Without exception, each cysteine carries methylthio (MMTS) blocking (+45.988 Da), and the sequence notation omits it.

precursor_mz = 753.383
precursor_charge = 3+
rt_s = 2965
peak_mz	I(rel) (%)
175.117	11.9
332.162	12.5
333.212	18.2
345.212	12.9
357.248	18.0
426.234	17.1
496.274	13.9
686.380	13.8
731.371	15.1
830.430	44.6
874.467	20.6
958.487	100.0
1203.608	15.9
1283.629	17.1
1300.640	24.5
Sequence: SSTTRPTVQPSNQSTQSNPIK
P(correct): 90%
Elemental formula: C92H156N30O36
Monoisotopic mass: 2257.1299 Da
Share of listed intensity explained: 81%
Backbone bonds with an ion: 7 of 20
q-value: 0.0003
Protein: RQC trigger complex subunit RQT4 (RQT4, P36119)
Position in protein: 121-141
Species: Saccharomyces cerevisiae
Measured neutral mass: 2257.127 Da
Residues the ladder does not order: S1-T7, S11-Q13, S14-T15, Q16-N18, P19-K21
Fragment assignments: y3 (357.248), PTVQ internal (426.234), y6 (686.380), b7 (731.371), b8 (830.430), y8 (874.467), b9 (958.487), y11 (1203.608), y12-NH3 (1283.629), y12 (1300.640)

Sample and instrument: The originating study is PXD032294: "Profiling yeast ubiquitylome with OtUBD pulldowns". The sample under study is from Saccharomyces cerevisiae. Sample conditions: material: whole cell lysate, affinity pulldown eluate; medium: YPD; time: mid-exponential phase. The enzyme used for digestion was trypsin. Acquired on Q Exactive.